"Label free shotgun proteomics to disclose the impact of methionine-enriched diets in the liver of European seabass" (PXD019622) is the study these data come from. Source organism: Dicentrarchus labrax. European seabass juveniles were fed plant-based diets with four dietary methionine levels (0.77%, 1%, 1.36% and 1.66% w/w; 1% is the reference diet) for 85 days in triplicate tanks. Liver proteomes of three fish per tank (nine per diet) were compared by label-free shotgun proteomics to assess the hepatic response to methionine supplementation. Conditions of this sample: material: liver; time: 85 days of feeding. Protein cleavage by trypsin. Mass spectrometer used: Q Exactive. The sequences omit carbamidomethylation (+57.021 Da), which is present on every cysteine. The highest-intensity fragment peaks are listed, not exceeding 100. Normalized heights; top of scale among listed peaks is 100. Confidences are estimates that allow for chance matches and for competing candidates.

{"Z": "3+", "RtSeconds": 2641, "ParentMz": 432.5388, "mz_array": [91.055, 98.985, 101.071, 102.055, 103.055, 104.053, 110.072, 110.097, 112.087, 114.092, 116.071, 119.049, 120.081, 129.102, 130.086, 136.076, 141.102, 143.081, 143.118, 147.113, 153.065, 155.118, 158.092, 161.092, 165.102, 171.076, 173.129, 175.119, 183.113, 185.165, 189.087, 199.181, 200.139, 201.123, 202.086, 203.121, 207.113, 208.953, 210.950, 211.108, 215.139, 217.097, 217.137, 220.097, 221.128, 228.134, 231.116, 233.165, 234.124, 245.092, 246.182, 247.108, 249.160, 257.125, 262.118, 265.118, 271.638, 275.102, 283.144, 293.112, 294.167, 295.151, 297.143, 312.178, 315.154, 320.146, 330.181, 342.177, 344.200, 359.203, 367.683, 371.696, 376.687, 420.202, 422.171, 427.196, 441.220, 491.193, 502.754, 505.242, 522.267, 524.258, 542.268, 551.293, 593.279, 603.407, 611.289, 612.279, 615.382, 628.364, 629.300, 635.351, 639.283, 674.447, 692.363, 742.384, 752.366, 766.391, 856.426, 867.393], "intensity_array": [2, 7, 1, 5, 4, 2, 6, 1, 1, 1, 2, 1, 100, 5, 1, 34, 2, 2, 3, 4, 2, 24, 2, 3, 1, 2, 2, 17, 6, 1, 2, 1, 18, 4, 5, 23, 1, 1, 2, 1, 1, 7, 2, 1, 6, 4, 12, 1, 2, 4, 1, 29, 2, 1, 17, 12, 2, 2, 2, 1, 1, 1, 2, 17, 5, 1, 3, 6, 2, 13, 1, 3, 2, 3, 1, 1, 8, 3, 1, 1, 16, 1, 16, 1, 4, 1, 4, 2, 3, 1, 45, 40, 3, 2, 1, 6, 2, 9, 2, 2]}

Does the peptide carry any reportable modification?
No reportable modification.

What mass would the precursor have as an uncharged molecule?
1294.595 Da = 3 × (m/z − 1.00728).

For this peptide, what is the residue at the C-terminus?
R, arginine.

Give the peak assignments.
a1 = 102.055 | imm. H = 110.072 | imm. R-NH3 = 112.087 | imm. F = 120.081 | imm. Y = 136.076 | y1-NH3 = 158.092 | internal ST-CO = 161.092 | internal ST-H2O = 171.076 | internal IS-CO = 173.129 | y1 = 175.119 | internal IS-H2O = 183.113 | internal ST = 189.087 | internal NI-CO = 200.139 | internal IS = 201.123 | internal NI = 228.134 | internal FN-CO = 234.124 | internal FN = 262.118 | a2 = 265.118 | y4^2 = 271.638 | b2-H2O = 275.102 | b2 = 293.112 | y2-H2O = 294.167 | y2-NH3 = 295.151 | y2 = 312.178 | y5^2 = 315.154 | y6^2 = 371.696 | y7-NH3^2 = 420.202 | b3-H2O = 422.171 | y3 = 441.220 | y4-H2O = 524.258 | y4 = 542.268 | y5-H2O = 611.289 | y5-NH3 = 612.279 | y5 = 629.300 | y6 = 742.384 | y7 = 856.426

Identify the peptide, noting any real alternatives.
EYFNISTEHR [near certain]

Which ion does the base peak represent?
The signal at m/z 120.081 is annotated imm. F: the immonium ion of phenylalanine.

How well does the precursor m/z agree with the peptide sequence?
Using the theoretical m/z of 432.5387, one obtains an error of +0.3 ppm.